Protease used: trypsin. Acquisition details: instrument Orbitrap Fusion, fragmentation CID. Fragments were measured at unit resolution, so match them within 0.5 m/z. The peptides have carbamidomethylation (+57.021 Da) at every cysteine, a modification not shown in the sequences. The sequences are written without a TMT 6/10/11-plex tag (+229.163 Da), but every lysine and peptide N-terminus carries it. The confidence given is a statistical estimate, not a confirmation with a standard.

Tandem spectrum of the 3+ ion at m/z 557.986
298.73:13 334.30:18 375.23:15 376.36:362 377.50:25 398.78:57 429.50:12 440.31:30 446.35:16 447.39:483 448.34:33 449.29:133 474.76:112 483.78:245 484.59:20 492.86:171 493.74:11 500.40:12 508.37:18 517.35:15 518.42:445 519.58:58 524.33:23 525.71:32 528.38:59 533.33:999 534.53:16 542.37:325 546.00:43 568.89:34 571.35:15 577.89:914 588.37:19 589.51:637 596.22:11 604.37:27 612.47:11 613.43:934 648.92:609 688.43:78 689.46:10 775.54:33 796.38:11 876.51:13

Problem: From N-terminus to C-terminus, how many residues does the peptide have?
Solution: Residue count: 13.

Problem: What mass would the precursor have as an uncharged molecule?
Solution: The expression (m/z − 1.00728) × 3 evaluates to 1670.936 Da.

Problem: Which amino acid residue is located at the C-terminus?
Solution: Lysine, i.e. K.

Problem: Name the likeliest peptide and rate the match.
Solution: ASHAAETSVAAAK (very high, 99%)

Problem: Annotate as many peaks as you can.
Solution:
- y1, 376.36
- y1 iso1, 377.50
- b6++, 398.78
- b7-H2O++, 440.31
- y2, 447.39
- y2 iso1, 448.34
- b7++, 449.29
- b8-H2O++, 483.78
- b8++, 492.86
- y3, 518.42
- y3 iso1, 519.58
- b9-H2O++, 533.33
- b9++, 542.37
- b10-H2O++, 568.89
- b10++, 577.89
- y4, 589.51
- b11-H2O++, 604.37
- b11++, 613.43
- b12++, 648.92
- y5, 688.43
- y5 iso1, 689.46
- y6, 775.54